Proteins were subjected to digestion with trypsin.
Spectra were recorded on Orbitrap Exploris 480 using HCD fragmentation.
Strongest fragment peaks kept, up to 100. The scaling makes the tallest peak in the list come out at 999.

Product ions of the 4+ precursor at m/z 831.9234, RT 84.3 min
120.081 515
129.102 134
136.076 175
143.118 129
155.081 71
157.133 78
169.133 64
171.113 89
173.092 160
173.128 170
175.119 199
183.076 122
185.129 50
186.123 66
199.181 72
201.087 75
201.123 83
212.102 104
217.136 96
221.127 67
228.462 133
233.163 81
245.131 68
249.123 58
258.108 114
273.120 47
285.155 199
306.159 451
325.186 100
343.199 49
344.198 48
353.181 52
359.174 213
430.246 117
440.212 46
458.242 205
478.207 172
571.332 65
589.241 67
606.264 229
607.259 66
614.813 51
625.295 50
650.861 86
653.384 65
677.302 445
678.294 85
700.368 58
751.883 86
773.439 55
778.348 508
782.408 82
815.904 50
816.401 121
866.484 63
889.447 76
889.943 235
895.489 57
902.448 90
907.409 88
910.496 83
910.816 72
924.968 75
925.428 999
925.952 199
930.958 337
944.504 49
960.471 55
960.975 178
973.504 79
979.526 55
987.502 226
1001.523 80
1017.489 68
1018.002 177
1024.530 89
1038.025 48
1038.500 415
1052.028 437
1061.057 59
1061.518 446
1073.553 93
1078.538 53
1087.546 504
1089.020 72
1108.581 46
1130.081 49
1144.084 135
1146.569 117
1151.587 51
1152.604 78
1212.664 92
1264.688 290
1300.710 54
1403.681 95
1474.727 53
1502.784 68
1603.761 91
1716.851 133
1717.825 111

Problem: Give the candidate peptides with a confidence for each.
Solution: {"LMNVIEKERVPYTDDGLEAIIFTAQGDMR": "almost certain, 99%"}

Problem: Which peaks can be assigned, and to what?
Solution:
- F immonium, 120.081
- y7, 778.348
- b19(2+), 1087.546
- y2, 306.159
- y6, 677.302
- b18(2+), 1052.028
- y9, 1038.500
- b16(2+), 930.958
- y5, 606.264
- b17(2+), 987.502
- b3, 359.174
- b4, 458.242
- y1, 175.119
- Y immonium, 136.076
- y4, 478.207
- internal TA, 173.092
- b20(2+), 1144.084
- internal GL-28, 143.118
- internal EA-18, 183.076
- a4, 430.246
- a2, 217.136
- b10, 1212.664
- b15(2+), 902.448
- internal GL, 171.113
- y8-18, 907.409
- internal AI-28, 157.133
- internal EA, 201.087
- internal TA-18, 155.081
- b2, 245.131
- y5-17, 589.241
- internal FT-28, 221.127
- b5, 571.332
- b6, 700.368
- internal FT, 249.123
- b19-18(2+), 1078.538
- y10, 1151.587
- internal AI, 185.129

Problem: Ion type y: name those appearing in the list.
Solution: y1, y2, y4, y5, y6, y7, y9 and y10.

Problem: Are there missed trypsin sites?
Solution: The peptide has 2, after K7 and R9.

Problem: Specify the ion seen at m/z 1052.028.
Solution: m/z 1052.028 is assigned as b18(2+), that is, the first 18 residues (LMNVIEKERVPYTDDGLE), charge 2+.